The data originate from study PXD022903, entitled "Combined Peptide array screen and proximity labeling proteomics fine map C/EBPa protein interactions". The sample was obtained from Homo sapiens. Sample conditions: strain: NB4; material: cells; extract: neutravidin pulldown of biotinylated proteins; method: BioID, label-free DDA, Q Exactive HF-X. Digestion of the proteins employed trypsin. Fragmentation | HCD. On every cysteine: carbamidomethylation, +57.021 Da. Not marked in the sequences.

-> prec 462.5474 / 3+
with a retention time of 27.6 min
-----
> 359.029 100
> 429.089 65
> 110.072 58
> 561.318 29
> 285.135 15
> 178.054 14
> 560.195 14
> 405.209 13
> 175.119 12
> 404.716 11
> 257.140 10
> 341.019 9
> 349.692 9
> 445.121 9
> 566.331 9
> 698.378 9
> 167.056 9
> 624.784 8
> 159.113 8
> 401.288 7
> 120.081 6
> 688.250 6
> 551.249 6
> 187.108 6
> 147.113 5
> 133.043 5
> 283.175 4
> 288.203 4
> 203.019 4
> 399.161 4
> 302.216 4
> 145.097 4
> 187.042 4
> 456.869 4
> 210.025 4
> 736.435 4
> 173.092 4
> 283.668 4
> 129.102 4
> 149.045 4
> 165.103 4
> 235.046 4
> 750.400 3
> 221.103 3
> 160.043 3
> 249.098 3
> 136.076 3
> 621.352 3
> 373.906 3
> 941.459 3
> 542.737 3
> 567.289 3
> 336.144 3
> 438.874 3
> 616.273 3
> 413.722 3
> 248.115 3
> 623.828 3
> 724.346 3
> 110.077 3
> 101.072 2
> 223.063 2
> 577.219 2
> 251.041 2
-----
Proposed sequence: HFCDQHCLLR
Conf.: very high
Formula: C58H88N20O16S2
Calculated mass: 1384.6129 Da
Error: +5.4 ppm
Bonds covered: 9 of 9
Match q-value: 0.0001
Protein match: Zinc finger MYM-type protein 2 (ZMYM2, Q9UBW7)
Assigned peaks:
mz,ion
110.07,imm. H
561.32,y4
285.14,b2
560.20,b4
405.21,y6-NH3^2
175.12,y1
257.14,a2
349.69,y5^2
698.38,y5
624.78,y9^2
401.29,y3
120.08,imm. F
688.25,b5
551.25,y8^2
133.04,imm. C(cam)
288.20,y2
456.87,p-NH3^3
941.46,y7
542.74,y8-NH3^2
616.27,y9-NH3^2
413.72,y6^2
101.07,imm. Q